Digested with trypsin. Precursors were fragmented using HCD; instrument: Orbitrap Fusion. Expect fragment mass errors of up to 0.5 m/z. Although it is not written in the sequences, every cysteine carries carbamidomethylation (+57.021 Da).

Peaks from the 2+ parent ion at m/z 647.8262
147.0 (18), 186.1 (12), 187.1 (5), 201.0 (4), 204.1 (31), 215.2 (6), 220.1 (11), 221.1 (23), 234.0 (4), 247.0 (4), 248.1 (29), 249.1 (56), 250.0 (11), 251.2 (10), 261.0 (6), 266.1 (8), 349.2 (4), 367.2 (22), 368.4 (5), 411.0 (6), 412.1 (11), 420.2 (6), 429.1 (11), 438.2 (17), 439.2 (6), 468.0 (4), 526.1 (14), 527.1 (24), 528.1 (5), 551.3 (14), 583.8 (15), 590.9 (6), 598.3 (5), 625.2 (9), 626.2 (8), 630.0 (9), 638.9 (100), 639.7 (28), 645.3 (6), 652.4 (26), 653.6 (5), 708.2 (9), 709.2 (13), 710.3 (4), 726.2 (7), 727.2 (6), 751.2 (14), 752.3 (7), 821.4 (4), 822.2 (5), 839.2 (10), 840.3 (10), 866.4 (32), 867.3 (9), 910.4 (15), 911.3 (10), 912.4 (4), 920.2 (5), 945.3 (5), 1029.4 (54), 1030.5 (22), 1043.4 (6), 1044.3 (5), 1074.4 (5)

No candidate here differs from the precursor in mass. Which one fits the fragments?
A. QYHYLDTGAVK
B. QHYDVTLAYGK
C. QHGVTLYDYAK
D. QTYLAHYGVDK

Candidate B. Tally of matched b and y ions: 5 for A, 12 for B, 4 for C and 4 for D.

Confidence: firm, 99%
Explained peaks: y1 = 147.0 | y2-H2O = 186.1 | y2 = 204.1 | b2-H2O = 248.1 | b2-NH3 = 249.1 | b2 = 266.1 | y3-H2O = 349.2 | y3 = 367.2 | y3 isotope = 368.4 | b3-H2O = 411.0 | b3-NH3 = 412.1 | y4-H2O = 420.2 | b3 = 429.1 | y4 = 438.2 | y4 isotope = 439.2 | b4-H2O = 526.1 | b4-NH3 = 527.1 | b4-NH3 isotope = 528.1 | y5 = 551.3 | y10++ = 583.8 | b5-H2O = 625.2 | precursor-H2O++ = 638.9 | y6 = 652.4 | y6 isotope = 653.6 | b6-H2O = 726.2 | y7 = 751.2 | y7 isotope = 752.3 | b7-NH3 = 840.3 | y8 = 866.4 | y8 isotope = 867.3 | b8-H2O = 910.4 | b8-H2O isotope = 911.3 | y9 = 1029.4 | y9 isotope = 1030.5 | b9-NH3 = 1074.4